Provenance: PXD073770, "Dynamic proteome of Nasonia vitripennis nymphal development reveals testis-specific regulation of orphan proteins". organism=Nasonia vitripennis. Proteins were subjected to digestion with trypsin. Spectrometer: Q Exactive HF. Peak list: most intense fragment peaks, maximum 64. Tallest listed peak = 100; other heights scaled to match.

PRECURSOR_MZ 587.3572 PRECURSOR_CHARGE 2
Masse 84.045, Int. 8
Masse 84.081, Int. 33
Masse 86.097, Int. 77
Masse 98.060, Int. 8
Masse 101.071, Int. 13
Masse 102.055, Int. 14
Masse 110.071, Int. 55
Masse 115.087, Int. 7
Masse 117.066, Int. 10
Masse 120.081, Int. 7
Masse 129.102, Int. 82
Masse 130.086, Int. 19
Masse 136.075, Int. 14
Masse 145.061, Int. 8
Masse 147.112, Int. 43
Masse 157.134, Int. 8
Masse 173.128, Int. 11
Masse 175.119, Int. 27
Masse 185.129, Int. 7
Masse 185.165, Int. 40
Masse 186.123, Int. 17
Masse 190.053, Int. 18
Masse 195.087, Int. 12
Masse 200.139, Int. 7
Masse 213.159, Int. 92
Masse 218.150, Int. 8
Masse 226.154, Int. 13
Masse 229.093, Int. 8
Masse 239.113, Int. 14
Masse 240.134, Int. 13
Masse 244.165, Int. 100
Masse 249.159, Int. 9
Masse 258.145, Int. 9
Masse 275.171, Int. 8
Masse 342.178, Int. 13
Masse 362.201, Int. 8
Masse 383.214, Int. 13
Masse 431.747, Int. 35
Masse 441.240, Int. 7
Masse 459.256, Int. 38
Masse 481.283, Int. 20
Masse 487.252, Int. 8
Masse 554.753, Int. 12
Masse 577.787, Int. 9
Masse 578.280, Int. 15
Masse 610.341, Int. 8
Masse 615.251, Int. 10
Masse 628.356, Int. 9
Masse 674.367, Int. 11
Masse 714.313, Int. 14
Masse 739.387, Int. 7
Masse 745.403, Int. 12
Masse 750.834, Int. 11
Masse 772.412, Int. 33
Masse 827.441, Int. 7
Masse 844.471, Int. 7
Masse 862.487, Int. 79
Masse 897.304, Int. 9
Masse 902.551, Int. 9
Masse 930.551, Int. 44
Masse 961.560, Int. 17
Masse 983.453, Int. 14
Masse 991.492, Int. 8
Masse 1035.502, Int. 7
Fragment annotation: 147.112 y1; 244.165 y2; 862.487 y7; 431.747 y7++; 961.560 y8; 481.283 y8++; 213.159 b2; 930.551 b8; 129.102 y1-H2O; 130.086 y1-NH3; 226.154 y2-H2O; 844.471 y7-H2O; 185.165 a2; 902.551 a8; 84.045 immonium E-H2O; 84.081 immonium K-NH3; 86.097 immonium L/I; 102.055 immonium E; 110.071 immonium H
Sequences that fit:
1. VLVPVREHPK (confidence 90%)
PTMs: none
Backbone bonds with an ion: 4 of 9
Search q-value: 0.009